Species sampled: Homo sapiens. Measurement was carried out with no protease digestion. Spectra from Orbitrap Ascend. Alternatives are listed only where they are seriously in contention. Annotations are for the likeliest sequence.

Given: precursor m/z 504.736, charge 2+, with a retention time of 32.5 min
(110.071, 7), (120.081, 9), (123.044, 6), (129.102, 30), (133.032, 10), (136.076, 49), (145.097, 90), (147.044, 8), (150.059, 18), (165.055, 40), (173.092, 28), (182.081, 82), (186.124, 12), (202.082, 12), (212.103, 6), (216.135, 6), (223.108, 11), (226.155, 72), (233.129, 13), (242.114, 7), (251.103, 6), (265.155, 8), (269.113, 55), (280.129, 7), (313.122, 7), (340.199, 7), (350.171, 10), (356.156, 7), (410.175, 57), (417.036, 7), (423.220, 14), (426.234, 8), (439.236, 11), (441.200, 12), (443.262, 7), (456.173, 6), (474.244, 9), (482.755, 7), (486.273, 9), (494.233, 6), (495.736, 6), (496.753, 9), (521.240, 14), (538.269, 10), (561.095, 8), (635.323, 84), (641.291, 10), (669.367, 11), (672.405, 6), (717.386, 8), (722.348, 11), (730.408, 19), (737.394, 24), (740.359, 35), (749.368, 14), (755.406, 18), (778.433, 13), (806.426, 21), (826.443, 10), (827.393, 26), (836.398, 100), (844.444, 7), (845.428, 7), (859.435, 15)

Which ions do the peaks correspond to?
m/z 182.081: y1+ +Y
m/z 269.113: y2+ +S
m/z 186.124: b2+ +GK
m/z 641.291: b6+
m/z 740.359: b7+ +V
m/z 827.393: b8+ +S
m/z 251.103: y2-H2O+
m/z 350.171: y3-H2O+
m/z 494.233: b5-H2O+
m/z 722.348: b7-H2O+
m/z 495.736: precursor-H2O++
m/z 340.199: int. KNP
m/z 441.200: int. PDEV
m/z 456.173: int. NPDE
m/z 136.076: imm(Y)

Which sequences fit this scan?
GKNPDEVSY
Reliability: 0.99

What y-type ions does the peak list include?
y1 and y2.

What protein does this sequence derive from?
Pre-mRNA-splicing factor SLU7 (SLU7, O95391), residues 301 to 309.

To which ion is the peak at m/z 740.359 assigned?
m/z 740.359 represents b7+, namely the first 7 residues (GKNPDEV), charge 1+.